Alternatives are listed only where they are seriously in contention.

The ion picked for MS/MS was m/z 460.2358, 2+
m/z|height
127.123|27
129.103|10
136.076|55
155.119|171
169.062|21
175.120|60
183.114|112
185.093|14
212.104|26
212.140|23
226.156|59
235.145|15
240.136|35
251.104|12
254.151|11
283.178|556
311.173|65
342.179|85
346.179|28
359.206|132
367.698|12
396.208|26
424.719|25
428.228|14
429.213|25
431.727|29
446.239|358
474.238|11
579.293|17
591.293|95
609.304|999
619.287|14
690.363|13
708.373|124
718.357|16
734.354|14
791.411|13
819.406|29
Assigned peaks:
Y immonium: 136.08
y1: 175.12
internal-SP: 185.09
internal-PN: 212.10
internal-YS: 251.10
a3: 283.18
b3: 311.17
y3-NH3: 342.18
y3: 359.21
y4-H2O: 428.23
y4-NH3: 429.21
y4: 446.24
b4: 474.24
y5-H2O: 591.29
y5: 609.30
Top hit: VPNYSPSR (90%)
Monoisotopic mass: 918.4559 Da
Precursor mass error: +1.2 ppm
Organism: Homo sapiens
Observed mass: 918.457 Da
Stretches of unproven order: V1-N3, P6-S7

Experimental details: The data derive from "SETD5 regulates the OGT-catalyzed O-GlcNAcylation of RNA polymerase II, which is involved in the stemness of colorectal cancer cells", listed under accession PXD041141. This one is from Homo sapiens. Sample details: strain: HEK293T; material: cells, anti-FLAG immunoprecipitate (SETD5 gel band); genotype: Flag-SETD5 and OGT overexpression; treatment: Thiamet-G (OGA inhibitor); extract: anti-FLAG immunoprecipitation, in-gel tryptic digest. The digest was prepared with trypsin. The mass spectrometer used was Orbitrap Fusion Lumos, with HCD as the fragmentation method.